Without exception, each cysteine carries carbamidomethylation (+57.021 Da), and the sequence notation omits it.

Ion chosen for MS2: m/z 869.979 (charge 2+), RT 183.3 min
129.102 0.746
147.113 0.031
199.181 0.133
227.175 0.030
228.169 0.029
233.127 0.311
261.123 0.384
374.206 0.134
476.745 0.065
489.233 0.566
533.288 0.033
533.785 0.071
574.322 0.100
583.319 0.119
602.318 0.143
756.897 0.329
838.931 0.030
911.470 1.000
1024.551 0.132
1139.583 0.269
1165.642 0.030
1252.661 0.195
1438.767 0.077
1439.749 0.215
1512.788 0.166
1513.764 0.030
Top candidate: ILPYLDIPFQHASPK
P(correct): 0.65
Other possibilities: LLPYLDIPFQHASPK (0.20)
Annotation (top candidate):
129.102	y1-H2O
147.113	y1
199.181	a2
227.175	b2
233.127	PY-CO internal
261.123	PY internal
374.206	LPY internal
489.233	PYLD internal
602.318	PYLDI internal
756.897	y13^2
911.470	y8
1024.551	y9
1139.583	y10
1252.661	y11
1512.788	y13

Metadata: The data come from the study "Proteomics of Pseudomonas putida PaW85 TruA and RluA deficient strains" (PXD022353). This one is from Pseudomonas putida KT2440. Sample conditions: strain: PaW85 (KT2440 isogenic); material: whole cells; genotype: wild type; medium: M9 glucose + casamino acids; time: mid-log phase. Cleavage enzyme: trypsin. What were the spectra measured on? LTQ Orbitrap XL.